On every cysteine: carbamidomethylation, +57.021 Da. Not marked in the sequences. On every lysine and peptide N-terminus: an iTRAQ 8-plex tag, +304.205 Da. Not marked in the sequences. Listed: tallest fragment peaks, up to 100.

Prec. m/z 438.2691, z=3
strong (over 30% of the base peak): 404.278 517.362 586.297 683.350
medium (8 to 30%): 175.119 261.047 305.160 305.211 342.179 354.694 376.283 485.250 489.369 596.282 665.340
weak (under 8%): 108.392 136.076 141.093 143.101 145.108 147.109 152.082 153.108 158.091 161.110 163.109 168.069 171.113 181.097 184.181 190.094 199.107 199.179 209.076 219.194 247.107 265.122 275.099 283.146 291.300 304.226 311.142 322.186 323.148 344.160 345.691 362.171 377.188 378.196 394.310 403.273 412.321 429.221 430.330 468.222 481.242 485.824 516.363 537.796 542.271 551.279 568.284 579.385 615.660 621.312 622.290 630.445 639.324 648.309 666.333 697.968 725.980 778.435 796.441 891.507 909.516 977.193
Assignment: VLLPTYFR [high, 99%]
PTMs: only the fixed ones | Elemental formula: C57[13C]7H101N14[15N]O14 | Precursor error: -0.2 ppm | Backbone bonds with an ion: 7 of 7 | Protein match: Uncharacterized protein (PTTT1_LOCUS43158, A0A8J9X5V5) | Position in protein: 81-88 | Measured neutral mass: 1311.785 Da
Matched peaks:
136.076 immonium Y
158.091 y1-NH3
171.113 internal PT-CO
175.119 y1
181.097 internal PT-H2O
199.107 internal PT
305.160 y2-NH3
305.211 whole tag
322.186 y2
342.179 y5^2
344.160 internal PTY-H2O
362.171 internal PTY
376.283 a1
404.278 b1
468.222 y3-NH3
485.250 y3
489.369 a2
517.362 b2
568.284 y4-H2O
586.297 y4
630.445 b3
665.340 y5-H2O
683.350 y5
796.441 y6
891.507 y7-H2O
909.516 y7

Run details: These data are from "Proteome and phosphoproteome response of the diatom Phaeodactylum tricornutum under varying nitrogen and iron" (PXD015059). The biological source of the sample is Phaeodactylum tricornutum. Sample details: material: cells. The digest was prepared with trypsin. Measurements were performed with LTQ Orbitrap Velos as the instrument.